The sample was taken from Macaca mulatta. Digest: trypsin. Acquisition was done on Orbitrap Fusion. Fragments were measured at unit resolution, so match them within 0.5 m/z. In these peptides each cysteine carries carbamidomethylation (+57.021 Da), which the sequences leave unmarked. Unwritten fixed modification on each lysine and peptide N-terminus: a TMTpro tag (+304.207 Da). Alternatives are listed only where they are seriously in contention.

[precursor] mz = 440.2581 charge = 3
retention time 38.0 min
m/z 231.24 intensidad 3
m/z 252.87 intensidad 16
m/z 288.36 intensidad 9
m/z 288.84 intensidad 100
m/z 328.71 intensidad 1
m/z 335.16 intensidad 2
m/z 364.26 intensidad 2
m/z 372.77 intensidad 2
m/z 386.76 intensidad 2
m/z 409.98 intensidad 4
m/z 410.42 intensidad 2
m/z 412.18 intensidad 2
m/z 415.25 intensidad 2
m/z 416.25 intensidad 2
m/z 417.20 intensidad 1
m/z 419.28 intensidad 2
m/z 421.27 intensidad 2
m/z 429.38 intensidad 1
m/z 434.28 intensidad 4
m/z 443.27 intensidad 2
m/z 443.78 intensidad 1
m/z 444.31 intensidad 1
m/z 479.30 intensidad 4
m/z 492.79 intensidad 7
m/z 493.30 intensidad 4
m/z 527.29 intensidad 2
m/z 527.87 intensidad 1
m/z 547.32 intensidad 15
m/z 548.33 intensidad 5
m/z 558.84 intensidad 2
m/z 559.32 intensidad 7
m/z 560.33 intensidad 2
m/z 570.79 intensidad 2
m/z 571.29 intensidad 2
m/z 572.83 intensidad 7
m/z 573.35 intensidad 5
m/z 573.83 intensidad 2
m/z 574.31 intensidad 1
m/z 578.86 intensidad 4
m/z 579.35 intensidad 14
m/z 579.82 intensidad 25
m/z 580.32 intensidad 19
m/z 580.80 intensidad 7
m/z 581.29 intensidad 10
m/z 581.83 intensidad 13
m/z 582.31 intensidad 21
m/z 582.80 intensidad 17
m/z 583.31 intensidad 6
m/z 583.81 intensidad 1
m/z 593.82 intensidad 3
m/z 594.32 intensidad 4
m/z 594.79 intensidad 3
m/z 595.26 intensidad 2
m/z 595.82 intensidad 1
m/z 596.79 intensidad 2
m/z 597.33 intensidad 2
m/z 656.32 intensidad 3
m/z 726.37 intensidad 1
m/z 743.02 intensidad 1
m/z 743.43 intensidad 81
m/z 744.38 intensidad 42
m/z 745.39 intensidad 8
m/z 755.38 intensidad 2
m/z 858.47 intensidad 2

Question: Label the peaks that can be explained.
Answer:
335.16,y2+ +CR
547.32,y4+ +LV
743.43,y6+ +PV
231.24,b1++ +R
288.84,b2++ +D
492.79,b6++
572.83,b7++ +C
416.25,y3-H2O+
559.32,b2-NH3+
656.32,b3-NH3+
560.33,b2-NH3+ iso1
744.38,y6+ iso1

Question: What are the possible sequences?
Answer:
* RDPVLVCR	0.99

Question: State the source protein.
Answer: Protein-glutamine gamma-glutamyltransferase 4 (TGM4, A0A5F8AHV0), residues 207 to 214 (shared; other genes: 1).

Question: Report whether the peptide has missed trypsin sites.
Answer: Yes, 1: after R1.